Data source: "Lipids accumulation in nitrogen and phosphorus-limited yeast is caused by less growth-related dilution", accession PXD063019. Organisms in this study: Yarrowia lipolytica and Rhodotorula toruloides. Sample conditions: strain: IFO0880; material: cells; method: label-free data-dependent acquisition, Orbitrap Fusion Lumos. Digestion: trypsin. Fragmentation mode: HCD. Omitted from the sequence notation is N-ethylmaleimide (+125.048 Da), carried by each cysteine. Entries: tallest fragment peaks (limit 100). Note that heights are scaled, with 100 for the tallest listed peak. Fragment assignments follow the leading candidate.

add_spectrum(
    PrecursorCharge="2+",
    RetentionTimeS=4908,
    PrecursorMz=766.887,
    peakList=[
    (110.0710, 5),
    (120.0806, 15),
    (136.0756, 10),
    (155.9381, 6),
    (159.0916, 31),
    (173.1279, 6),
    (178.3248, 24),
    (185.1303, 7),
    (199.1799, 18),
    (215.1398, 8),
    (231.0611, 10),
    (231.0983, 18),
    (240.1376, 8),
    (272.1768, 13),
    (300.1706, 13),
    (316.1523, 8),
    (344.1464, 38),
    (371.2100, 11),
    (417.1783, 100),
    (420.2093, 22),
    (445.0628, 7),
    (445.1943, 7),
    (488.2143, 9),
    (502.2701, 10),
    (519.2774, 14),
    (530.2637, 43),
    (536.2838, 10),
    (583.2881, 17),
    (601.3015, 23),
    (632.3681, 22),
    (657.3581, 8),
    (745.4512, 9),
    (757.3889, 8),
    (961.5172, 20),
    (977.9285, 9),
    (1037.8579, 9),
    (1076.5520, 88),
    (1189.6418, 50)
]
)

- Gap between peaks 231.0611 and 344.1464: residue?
  The gap is 113.0853, which matches leucine or isoleucine (L/I), residue mass 113.0841.

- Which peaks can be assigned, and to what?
  420.2093 y4; 519.2774 y5; 632.3681 y6; 745.4512 y7; 961.5172 y9; 1076.5520 y10; 1189.6418 y11; 231.0611 b2; 344.1464 b3; 530.2637 y10-NH3++; 316.1523 a3; 215.1398 internal-TL; 445.1943 internal-IDDT

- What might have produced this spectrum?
  DDIIDDTLLVDTGK
Conf.: high

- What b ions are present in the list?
  b2 and b3.